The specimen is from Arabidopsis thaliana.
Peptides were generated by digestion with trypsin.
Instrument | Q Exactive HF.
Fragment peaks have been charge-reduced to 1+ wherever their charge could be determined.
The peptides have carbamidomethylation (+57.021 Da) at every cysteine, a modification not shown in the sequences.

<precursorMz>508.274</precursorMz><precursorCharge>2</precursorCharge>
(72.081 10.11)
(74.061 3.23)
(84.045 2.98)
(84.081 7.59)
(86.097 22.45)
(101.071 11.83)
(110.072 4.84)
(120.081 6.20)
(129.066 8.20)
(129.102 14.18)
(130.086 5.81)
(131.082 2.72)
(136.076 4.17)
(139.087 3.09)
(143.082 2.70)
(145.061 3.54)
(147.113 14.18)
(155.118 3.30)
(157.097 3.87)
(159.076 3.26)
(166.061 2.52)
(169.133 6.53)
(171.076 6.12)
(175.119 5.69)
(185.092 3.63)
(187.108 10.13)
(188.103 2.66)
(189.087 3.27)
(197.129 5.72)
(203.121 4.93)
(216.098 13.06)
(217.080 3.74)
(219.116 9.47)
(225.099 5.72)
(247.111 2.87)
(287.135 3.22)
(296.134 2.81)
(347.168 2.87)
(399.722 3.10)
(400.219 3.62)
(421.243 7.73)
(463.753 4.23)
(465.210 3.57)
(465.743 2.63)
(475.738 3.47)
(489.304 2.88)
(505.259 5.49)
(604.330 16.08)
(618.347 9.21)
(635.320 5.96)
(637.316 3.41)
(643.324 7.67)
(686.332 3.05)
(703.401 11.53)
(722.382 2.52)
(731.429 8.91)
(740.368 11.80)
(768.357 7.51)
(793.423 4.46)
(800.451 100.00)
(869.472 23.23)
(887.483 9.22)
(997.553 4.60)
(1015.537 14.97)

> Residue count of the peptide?
Residue count: 10.

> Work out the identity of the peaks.
y1 (147.11), y4 (489.30), y5 (604.33), y6 (703.40), y7 (800.45), y8 (887.48), b2 (129.07), b3 (216.10), y1-H2O (129.10), y1-NH3 (130.09), y8-H2O (869.47), y9-H2O^2+ (463.75), a2 (101.07), a3 (188.10), prec (1015.54), int. GS (145.06), int. SP-CO (157.10), int. PV-CO (169.13), int. SP (185.09), int. PV (197.13), immonium V (72.08), immonium T (74.06), immonium Q-NH3 (84.05), immonium K-NH3 (84.08), immonium L/I (86.10)

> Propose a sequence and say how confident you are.
AGSPVDQTIK
Certainty: near certain